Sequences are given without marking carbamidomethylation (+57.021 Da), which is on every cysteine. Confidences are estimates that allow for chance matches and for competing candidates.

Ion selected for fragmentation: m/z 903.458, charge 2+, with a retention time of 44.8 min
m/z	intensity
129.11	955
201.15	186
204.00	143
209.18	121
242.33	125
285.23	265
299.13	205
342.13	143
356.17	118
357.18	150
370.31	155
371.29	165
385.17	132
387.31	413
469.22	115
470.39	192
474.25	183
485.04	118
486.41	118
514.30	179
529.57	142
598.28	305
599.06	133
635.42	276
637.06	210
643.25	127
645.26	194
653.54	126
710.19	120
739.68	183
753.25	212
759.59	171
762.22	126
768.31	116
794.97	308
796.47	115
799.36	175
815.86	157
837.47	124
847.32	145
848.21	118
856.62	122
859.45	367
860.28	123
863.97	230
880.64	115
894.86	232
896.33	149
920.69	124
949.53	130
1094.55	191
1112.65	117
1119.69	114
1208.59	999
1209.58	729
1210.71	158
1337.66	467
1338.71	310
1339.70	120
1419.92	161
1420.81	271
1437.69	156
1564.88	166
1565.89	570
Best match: LKGAVEPYFREEPAEA [99%]
Modifications: none
Elemental formula: C82H124N20O26
Calculated monoisotopic mass: 1804.8996 Da
Intensity explained: 35%
Backbone bonds with an ion: 7 of 15
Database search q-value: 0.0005
Source protein: DUF3297 family protein (BK022_07320, A0A1S1P7L2)
Protein positions: 68-83
Protein's organism: Methylorubrum extorquens
Measured neutral mass: 1804.901 Da
Residues whose order the peaks leave open: L1-K2, P7-R10, P13-A16
Fragment assignments: 201.15 y2-18 | 242.33 b2 | 299.13 b3 | 342.13 a4 | 370.31 b4 | 387.31 y4 | 469.22 b5 | 598.28 b6 | 645.26 y6 | 1094.55 y9-17 | 1208.59 y10 | 1209.58 y10 isotope | 1337.66 y11 | 1338.71 y11 isotope | 1419.92 b12 | 1564.88 y14

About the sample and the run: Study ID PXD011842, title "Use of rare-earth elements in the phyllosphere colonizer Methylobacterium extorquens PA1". The origin of the sample is Methylorubrum extorquens PA1. Sample conditions: strain: PA1; material: bacterial cells. Protein digestion was performed with trypsin. Measured on Orbitrap Fusion (HCD). Expect fragment mass errors of up to 0.5 m/z.